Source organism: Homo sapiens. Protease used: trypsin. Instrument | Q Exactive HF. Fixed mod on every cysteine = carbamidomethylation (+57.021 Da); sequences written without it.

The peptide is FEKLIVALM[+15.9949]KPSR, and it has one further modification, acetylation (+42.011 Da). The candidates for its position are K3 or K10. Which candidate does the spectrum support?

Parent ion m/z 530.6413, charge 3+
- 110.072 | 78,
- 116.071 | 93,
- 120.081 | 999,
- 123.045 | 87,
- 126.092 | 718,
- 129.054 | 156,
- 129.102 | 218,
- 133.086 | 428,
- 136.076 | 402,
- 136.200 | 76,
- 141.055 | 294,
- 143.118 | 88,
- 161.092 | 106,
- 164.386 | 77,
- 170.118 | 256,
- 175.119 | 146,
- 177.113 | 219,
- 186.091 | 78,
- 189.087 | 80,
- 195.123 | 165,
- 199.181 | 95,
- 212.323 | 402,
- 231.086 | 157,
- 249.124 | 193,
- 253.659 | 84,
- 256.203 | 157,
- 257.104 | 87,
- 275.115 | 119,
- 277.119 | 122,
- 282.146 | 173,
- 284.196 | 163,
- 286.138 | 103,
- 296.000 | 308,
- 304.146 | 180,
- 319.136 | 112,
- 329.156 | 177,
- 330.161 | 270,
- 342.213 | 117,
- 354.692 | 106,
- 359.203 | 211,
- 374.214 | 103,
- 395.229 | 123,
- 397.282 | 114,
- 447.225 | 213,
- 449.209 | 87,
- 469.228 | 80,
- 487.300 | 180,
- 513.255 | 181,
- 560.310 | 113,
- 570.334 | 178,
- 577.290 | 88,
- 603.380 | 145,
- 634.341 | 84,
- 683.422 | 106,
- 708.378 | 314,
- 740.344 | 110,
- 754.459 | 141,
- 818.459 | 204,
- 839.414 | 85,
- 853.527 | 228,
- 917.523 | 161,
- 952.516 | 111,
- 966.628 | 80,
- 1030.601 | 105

FEK[+42.0106]LIVALM[+15.9949]KPSR, with K3 as the site. For b3 at 447.225, y4 at 487.300 and y7 at 818.459, K3 gives a match and placement on K10 gives none.

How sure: secure, 98%
Identified fragments:
120.081,immonium F
126.092,immonium K(ac)-NH3
143.118,immonium K(ac)
175.119,y1
249.124,a2
277.119,b2
284.196,internal-IVA
342.213,y6-CH4SO^2+
359.203,y3
374.214,y6^2+
397.282,internal-K[+42.0106]LI
447.225,b3
487.300,y4
560.310,b4
570.334,y5-CH4SO
634.341,y5
683.422,y6-CH4SO
754.459,b6-H2O
818.459,y7
853.527,y8-CH4SO
917.523,y8